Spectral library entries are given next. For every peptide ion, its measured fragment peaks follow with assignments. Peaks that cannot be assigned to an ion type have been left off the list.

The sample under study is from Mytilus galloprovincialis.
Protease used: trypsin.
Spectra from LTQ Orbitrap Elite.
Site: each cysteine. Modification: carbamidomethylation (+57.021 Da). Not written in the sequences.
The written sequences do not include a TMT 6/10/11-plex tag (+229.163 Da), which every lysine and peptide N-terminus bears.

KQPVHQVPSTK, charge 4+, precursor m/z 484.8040
101.070 21 imm Q
110.071 51 imm H
157.097 5 PS-28 internal
185.093 2 PS internal
230.170 23 whole tag
266.125 4 HQ internal
358.247 4 b2(2+)
376.276 11 y1
477.324 22 y2
546.346 4 y3-18
564.356 44 y3
587.430 5 b1
643.401 3 y4-18
661.408 100 y4
687.496 2 a2
715.489 5 b2
760.473 6 y5
911.609 28 b4
1020.674 7 a5
1048.667 15 b5
1176.729 3 b6
Estimated confidence: firm

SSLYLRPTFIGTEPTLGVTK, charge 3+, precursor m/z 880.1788
120.081 27 imm F
136.076 14 imm Y
171.113 18 IG internal
181.097 12 PT-18 internal
199.108 19 PT internal
230.170 99 whole tag
376.276 51 y1
477.323 71 y2
489.322 12 a3
517.317 22 b3
576.391 16 y3
633.414 86 y4
680.383 51 b4
746.497 47 y5
793.468 18 b5
847.546 29 y6
932.541 68 b6-17
944.597 100 y7
949.559 14 b6
1130.636 20 b8-17
1231.709 22 y10
1277.702 18 b9-17
1666.932 90 a13
1677.890 12 b13-17
1694.930 51 b13
Estimated confidence: firm